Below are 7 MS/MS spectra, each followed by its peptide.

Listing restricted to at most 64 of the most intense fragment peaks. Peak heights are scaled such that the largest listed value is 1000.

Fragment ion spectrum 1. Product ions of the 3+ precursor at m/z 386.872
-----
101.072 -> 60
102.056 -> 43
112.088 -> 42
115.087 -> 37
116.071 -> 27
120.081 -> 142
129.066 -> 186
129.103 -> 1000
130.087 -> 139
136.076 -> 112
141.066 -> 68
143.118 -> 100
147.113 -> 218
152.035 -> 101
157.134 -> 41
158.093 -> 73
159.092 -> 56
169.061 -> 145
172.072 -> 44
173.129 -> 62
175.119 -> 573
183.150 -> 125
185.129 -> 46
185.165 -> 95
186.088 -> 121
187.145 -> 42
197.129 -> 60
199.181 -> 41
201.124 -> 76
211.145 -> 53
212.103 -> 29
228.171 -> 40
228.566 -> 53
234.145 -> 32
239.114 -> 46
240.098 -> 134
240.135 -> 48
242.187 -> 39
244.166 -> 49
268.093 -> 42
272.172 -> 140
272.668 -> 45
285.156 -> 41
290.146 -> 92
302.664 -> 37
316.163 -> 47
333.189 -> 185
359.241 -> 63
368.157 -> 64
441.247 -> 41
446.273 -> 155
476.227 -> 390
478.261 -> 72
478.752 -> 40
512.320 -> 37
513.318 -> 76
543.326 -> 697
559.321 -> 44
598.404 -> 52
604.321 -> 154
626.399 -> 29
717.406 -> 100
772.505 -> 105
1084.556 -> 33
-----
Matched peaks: 175.119 y1 +R | 290.146 y2 +D | 476.227 y3 +W | 604.321 y4 +K | 302.664 y4^2+ | 717.406 y5 +L | 186.088 b2 +GQ | 478.261 y7-H2O^2+ | 478.752 y7-NH3^2+ | 1084.556 y8-NH3 | 169.061 b2-NH3 | 333.189 b6-H2O^2+ | 158.093 a2 | 101.072 immonium Q | 112.088 immonium R-NH3 | 159.092 immonium W
Matches:
1. GQQQLKWDR	firm
PTMs: none

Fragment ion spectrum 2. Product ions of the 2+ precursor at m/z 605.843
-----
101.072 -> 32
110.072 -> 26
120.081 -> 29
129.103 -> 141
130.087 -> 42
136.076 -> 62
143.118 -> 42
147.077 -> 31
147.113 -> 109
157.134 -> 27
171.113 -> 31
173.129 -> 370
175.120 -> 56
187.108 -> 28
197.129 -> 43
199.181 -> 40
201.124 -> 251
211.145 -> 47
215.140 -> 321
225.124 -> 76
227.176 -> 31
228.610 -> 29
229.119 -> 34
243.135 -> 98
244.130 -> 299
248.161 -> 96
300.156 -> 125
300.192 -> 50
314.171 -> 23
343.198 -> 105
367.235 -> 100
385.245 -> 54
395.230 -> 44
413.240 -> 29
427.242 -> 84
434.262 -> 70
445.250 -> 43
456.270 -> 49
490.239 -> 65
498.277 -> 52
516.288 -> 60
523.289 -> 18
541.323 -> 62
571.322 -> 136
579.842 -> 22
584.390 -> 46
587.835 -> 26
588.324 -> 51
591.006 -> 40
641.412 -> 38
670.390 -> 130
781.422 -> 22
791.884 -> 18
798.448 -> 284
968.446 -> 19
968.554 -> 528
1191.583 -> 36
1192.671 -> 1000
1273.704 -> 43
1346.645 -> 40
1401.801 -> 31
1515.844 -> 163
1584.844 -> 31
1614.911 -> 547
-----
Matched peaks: 147.113 y1 +K | 248.161 y2 +T | 434.262 y4 +SV | 571.322 y5 +H | 670.390 y6 +V | 798.448 y7 +Q | 456.270 y8^2+ +I | 968.554 y9 +G | 541.323 y10^2+ +L | 243.135 b2 +EL | 300.156 b3 +G | 413.240 b4 +I | 129.103 y1-H2O | 130.087 y1-NH3 | 781.422 y7-NH3 | 225.124 b2-H2O | 395.230 b4-H2O | 523.289 b5-H2O | 215.140 a2 | 385.245 a4 | 101.072 immonium Q | 110.072 immonium H
Matches:
1. ELGIQVHSVTK	firm
PTMs: none

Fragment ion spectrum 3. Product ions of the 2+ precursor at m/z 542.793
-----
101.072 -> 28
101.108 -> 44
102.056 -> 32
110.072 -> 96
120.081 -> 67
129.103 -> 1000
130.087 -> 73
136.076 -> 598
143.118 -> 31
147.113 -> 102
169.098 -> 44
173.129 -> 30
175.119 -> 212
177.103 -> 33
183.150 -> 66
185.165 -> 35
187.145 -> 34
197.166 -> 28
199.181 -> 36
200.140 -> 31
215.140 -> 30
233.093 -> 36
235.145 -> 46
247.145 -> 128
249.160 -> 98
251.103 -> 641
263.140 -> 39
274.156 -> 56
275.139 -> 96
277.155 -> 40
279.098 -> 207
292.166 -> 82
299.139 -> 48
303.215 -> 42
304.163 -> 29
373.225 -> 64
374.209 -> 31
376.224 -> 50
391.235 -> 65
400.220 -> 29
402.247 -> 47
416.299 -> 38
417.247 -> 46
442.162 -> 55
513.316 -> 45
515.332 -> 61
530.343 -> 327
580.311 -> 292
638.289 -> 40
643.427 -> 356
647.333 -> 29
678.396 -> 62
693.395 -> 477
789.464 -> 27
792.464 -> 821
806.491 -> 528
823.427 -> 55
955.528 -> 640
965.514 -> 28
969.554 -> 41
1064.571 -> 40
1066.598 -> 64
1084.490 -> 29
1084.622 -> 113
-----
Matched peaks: 147.113 y1 +K | 303.215 y2 +R | 416.299 y3 +I | 530.343 y4 +N | 643.427 y5 +I | 806.491 y6 +Y | 969.554 y7 +Y | 279.098 b2 +DY | 442.162 b3 +Y | 129.103 y1-H2O | 130.087 y1-NH3 | 513.316 y4-NH3 | 789.464 y6-NH3 | 251.103 a2 | 101.108 immonium K | 136.076 immonium Y
Matches:
1. DYYINIRK	firm
PTMs: none

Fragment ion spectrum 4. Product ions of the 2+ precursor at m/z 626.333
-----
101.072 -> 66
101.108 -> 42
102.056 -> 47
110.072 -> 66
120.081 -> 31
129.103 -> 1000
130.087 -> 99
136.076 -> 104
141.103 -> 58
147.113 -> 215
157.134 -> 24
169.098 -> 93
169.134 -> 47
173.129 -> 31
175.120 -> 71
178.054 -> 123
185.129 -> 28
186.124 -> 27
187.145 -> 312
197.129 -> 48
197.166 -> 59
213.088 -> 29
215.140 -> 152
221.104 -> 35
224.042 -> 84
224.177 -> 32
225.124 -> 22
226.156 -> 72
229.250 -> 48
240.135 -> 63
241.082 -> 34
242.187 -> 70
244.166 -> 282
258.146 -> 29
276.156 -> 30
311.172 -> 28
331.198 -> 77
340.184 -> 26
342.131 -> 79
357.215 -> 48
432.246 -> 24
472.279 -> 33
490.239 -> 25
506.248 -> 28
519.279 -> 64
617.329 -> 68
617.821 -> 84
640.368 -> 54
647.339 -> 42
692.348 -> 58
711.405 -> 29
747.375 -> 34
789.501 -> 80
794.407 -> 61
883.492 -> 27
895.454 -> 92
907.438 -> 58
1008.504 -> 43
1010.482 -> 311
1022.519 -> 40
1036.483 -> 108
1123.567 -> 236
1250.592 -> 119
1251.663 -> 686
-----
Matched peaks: 147.113 y1 +K | 244.166 y2 +P | 331.198 y3 +S | 432.246 y4 +T | 519.279 y5 +S | 647.339 y6 +Q | 794.407 y7 +F | 895.454 y8 +T | 1010.482 y9 +D | 1123.567 y10 +L | 242.187 b2 +KL | 357.215 b3 +D | 1008.504 b9 | 129.103 y1-H2O | 130.087 y1-NH3 | 226.156 y2-H2O | 224.177 b2-H2O | 340.184 b3-NH3 | 101.108 a1 | 617.329 parent-H2O^2+ | 617.821 parent-NH3^2+ | 1251.663 parent | 101.072 immonium Q | 120.081 immonium F
Matches:
1. KLDTFQSTSPK	firm
PTMs: none

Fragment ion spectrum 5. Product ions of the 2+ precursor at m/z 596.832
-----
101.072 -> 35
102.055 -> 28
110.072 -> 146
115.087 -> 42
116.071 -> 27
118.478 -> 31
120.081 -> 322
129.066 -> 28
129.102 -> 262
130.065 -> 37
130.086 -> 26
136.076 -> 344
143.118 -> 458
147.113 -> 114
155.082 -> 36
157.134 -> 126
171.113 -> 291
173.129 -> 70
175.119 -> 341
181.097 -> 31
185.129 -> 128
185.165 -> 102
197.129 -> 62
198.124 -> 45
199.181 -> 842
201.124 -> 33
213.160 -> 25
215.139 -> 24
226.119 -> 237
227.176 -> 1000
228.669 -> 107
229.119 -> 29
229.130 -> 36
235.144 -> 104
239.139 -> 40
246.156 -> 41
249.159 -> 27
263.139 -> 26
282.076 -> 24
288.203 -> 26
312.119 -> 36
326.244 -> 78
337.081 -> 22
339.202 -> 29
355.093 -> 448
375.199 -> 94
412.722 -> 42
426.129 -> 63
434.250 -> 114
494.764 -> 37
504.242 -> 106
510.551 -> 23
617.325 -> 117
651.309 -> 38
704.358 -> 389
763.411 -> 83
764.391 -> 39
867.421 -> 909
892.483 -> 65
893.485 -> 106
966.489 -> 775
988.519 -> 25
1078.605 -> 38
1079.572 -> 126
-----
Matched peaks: 175.119 y1 +R | 375.199 y3 +AE | 504.242 y4 +E | 617.325 y5 +L | 704.358 y6 +S | 867.421 y7 +Y | 966.489 y8 +V | 1079.572 y9 +L | 227.176 b2 +IL | 326.244 b3 +V | 199.181 a2 | 173.129 SL-CO internal | 185.165 LV-CO internal | 201.124 SL internal | 213.160 LV internal | 235.144 VY-CO internal | 263.139 VY internal | 102.055 immonium E | 136.076 immonium Y
Matches:
1. ILVYSLEAER	good
PTMs: none

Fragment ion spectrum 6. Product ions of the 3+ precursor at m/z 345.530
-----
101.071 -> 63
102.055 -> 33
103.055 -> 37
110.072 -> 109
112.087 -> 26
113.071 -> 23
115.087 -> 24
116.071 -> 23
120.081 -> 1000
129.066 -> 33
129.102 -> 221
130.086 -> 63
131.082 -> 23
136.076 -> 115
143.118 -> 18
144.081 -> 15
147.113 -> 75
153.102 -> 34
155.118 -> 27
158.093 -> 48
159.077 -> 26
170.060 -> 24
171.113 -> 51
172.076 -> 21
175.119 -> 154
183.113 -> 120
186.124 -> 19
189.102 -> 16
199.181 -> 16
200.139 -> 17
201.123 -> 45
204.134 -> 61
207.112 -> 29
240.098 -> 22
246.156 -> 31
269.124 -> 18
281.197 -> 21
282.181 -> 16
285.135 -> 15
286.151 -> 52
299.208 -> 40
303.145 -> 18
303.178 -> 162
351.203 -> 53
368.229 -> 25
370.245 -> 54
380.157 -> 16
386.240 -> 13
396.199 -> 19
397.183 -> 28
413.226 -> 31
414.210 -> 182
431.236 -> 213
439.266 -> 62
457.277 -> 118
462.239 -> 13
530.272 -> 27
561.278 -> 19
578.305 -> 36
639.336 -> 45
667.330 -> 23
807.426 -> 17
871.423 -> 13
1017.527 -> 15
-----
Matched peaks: 175.119 y1 +R | 303.178 y2 +Q | 431.236 y3 +Q | 578.305 y4 +F | 200.139 b2 +KA | 299.208 b3 +V | 370.245 b4 +A | 457.277 b5 +S | 158.093 y1-NH3 | 286.151 y2-NH3 | 413.226 y3-H2O | 414.210 y3-NH3 | 561.278 y4-NH3 | 183.113 b2-NH3 | 281.197 b3-H2O | 282.181 b3-NH3 | 439.266 b5-H2O | 131.082 AS-CO internal | 143.118 AV-CO internal | 159.077 AS internal | 171.113 AV internal | 101.071 immonium Q | 112.087 immonium R-NH3 | 120.081 immonium F
Matches:
1. KAVASFQQR	firm
PTMs: none

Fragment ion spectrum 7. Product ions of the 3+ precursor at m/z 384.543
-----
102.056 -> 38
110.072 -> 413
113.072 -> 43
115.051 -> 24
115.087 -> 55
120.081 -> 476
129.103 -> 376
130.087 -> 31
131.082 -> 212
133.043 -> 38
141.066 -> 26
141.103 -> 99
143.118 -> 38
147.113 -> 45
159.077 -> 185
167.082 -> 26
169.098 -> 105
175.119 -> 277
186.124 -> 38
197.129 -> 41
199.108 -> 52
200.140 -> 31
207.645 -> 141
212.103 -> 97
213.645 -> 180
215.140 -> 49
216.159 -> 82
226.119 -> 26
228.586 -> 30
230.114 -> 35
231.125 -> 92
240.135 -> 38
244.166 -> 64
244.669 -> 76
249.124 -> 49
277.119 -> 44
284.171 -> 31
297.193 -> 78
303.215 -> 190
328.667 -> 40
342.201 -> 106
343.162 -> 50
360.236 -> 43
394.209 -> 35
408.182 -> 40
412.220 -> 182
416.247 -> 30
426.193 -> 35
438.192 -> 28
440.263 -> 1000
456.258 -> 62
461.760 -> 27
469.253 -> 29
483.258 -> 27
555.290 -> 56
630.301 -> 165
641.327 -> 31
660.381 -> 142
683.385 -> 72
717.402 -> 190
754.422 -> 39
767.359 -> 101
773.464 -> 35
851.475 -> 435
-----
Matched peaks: 175.119 y1 +R | 440.263 y4 +PPA | 555.290 y5 +D | 683.385 y6 +K | 754.422 y7 +A | 851.475 y8 +P | 461.760 y9^2+ +A | 159.077 b2 +AS | 230.114 b3 +A | 141.066 b2-H2O | 212.103 b3-H2O | 131.082 a2 | 240.135 AAP internal | 297.193 PAK internal | 412.220 PAKD internal
Matches:
1. ASAAPAKDPPAR	firm
PTMs: none

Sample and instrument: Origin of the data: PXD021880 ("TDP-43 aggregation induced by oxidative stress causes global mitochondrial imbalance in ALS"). Sample species: Mus musculus. Protein digestion was performed with trypsin. Spectra were acquired on Q Exactive HF. Charge deconvolution was applied to those fragments whose charge was readable.